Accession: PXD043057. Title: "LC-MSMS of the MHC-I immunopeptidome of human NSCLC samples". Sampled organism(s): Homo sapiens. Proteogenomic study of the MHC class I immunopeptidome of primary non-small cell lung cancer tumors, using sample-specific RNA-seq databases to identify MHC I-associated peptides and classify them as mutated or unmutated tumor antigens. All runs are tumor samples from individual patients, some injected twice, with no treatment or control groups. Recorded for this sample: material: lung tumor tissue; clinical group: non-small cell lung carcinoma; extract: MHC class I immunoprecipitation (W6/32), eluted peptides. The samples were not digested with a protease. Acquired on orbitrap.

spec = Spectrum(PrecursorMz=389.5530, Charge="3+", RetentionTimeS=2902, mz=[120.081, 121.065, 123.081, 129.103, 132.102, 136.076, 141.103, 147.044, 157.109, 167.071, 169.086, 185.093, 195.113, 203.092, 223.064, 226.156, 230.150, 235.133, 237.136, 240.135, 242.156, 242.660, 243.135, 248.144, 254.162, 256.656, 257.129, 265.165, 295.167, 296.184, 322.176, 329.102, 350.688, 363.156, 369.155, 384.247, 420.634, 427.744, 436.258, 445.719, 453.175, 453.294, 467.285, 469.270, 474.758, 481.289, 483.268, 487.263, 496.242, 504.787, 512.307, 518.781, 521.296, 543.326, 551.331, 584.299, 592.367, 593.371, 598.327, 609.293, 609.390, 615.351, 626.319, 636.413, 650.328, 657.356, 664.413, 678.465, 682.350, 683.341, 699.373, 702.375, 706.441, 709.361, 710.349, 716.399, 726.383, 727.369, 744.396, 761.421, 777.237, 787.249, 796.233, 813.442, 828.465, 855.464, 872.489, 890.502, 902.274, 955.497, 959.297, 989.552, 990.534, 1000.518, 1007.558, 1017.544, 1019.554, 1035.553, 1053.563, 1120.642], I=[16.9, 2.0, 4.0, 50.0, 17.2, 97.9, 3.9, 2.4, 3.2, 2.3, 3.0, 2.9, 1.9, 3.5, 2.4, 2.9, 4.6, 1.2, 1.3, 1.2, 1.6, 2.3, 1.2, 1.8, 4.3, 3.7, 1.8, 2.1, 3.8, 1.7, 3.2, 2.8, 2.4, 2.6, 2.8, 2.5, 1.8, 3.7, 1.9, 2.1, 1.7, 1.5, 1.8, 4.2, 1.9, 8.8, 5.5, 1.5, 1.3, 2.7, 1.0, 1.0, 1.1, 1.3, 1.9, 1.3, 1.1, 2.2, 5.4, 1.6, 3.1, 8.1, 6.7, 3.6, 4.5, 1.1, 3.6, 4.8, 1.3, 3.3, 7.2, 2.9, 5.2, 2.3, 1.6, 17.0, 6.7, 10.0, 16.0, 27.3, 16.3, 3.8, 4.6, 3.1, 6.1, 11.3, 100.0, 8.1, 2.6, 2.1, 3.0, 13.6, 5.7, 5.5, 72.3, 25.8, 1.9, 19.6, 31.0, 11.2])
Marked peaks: y1 at 132.102, imm. Y at 136.076, b2++ at 157.109, int. TK at 230.150, b4-NH3++ at 248.144, b4++ at 256.656, y2 at 295.167, b2-NH3 at 296.184, b5++ at 322.176, b3 at 384.247, b7-H2O++ at 427.744, b4 at 512.307, b5-NH3 at 626.319, a6 at 716.399, b6-H2O at 726.383, b6-NH3 at 727.369, b6 at 744.396, b7-NH3 at 855.464, b7 at 872.489, a8 at 1007.558, b8-H2O at 1017.544, b8 at 1035.553
Proposed peptides:
- RRAQMTKYL (prob. 0.99)
Molecular formula: C50H87N17O13S; Calculated monoisotopic mass: 1165.6390 Da; Share of listed intensity explained: 53%; Bonds covered: 7 of 8; Species: Homo sapiens; Residues whose order the peaks leave open: none